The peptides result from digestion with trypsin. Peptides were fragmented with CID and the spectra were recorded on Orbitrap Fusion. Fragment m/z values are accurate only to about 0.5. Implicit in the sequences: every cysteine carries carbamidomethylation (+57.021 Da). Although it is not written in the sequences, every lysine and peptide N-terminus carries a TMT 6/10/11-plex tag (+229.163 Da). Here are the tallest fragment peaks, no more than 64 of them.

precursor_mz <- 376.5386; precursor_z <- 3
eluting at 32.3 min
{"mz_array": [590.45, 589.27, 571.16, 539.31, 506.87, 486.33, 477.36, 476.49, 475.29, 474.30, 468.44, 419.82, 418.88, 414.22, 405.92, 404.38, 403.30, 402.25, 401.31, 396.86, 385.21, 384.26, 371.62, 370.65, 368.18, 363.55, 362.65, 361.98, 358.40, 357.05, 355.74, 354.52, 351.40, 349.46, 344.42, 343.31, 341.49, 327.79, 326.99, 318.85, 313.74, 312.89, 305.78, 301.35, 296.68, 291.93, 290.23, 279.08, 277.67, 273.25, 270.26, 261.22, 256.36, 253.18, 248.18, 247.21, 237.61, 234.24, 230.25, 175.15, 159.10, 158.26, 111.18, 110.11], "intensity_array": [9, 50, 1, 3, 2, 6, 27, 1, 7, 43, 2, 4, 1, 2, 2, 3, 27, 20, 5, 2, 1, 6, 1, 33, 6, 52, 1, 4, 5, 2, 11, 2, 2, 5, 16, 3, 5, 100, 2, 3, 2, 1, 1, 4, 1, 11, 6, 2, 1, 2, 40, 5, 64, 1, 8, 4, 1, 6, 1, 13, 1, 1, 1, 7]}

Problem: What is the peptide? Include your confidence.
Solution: ATHDALDR, 99%

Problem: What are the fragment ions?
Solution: 110.11 imm H | 175.15 y1 | 270.26 b3^2 | 290.23 y2 | 301.35 b1 | 327.79 b4^2 | 363.55 b5^2 or y6^2 | 370.65 precursor-H2O^3 | 384.26 b2-H2O | 385.21 b2-H2O 13C | 402.25 b2 | 403.30 y3 | 404.38 y3 13C | 419.82 b6^2 | 474.30 y4 | 475.29 y4 13C | 477.36 b7^2 | 539.31 b3 | 589.27 y5 | 590.45 y5 13C

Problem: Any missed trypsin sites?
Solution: Missed cleavages: none.

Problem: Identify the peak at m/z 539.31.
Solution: Ion b3 is the peak at m/z 539.31: the first 3 residues (ATH), charge 1+.